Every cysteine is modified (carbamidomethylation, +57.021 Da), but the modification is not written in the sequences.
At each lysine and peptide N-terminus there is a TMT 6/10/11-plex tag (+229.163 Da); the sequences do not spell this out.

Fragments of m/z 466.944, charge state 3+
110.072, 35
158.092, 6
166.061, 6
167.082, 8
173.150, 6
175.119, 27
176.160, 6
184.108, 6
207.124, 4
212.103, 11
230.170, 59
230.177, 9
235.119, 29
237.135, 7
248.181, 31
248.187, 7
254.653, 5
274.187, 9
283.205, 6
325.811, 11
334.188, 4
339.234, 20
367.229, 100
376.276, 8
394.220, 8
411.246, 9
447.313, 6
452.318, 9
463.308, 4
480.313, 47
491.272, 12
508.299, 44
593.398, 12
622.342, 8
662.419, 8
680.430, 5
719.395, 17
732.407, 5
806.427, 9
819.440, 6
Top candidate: HIISPNPHVR (confidence 0.99)
PTMs: only the fixed ones
Explained intensity: 81%
Bond coverage: 9 of 9
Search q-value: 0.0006
Source protein: Proteasome adapter and scaffold protein ECM29 (ECPAS, Q5VYK3)
Precursor neutral mass: 1397.810 Da
Residues whose order the peaks leave open: none
Explained peaks: 110.072: immonium H | 158.092: y1-NH3 | 175.119: y1 | 184.108: internal-PN-CO | 207.124: internal-PH-CO | 212.103: internal-PN | 230.170: whole tag | 235.119: internal-PH | 237.135: internal-HV | 254.653: y4 2+ | 274.187: y2 | 334.188: internal-PHV | 339.234: a1 | 367.229: b1 | 394.220: y3-NH3 | 411.246: y3 | 452.318: a2 | 480.313: b2 | 491.272: y4-NH3 | 508.299: y4 | 593.398: b3 | 622.342: y5 | 662.419: b4-H2O | 680.430: b4 | 719.395: y6 | 806.427: y7

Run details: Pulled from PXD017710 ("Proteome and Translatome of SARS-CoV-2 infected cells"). Sample species: Homo sapiens. Recorded for this sample: run type: fraction series; material: cells; fraction: 8. Digestion enzyme: trypsin. MS2 spectra: HCD, acquired on Q Exactive HF.